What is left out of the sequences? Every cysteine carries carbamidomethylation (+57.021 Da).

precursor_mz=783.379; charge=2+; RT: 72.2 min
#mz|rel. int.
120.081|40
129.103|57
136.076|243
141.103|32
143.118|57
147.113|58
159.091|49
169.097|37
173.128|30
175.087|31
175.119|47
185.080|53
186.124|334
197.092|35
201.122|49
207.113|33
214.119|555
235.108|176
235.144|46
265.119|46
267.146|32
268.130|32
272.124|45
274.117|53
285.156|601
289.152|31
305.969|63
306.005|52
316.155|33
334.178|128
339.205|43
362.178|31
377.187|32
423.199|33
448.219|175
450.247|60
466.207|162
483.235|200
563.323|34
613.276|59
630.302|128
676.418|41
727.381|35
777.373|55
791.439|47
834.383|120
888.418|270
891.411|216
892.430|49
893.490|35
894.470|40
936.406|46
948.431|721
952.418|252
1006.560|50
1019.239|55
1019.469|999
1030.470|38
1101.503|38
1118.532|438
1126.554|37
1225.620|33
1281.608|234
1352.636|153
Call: NVAYVAGGGFFPN[-17.0265]GGR
Assignment confidence: moderate
Could also be: none
Peak identities: 120.081 is imm(F), 136.076 is imm(Y), 175.119 is y1, 186.124 is a2, 197.092 is b2-NH3, 207.113 is AY-CO internal, 214.119 is b2, 235.108 is AY internal, 267.146 is b3-H2O, 268.130 is b3-NH3, 285.156 is b3, 334.178 is VAY internal, 448.219 is b4, 466.207 is y5-NH3, 483.235 is y5, 613.276 is y6-NH3, 630.302 is y6, 777.373 is y7, 834.383 is y8, 891.411 is y9, 948.431 is y10, 1019.469 is y11, 1101.503 is y12-NH3, 1118.532 is y12, 1281.608 is y13, 1352.636 is y14

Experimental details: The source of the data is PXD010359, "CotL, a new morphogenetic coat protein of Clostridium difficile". The sample material stems from Clostridioides difficile 630. The sample: strain: 630; material: spores; extract: total spore proteins, urea 8 M. Proteolysis: trypsin. The measurements used Q Exactive HF as the mass spectrometer and HCD for fragmentation.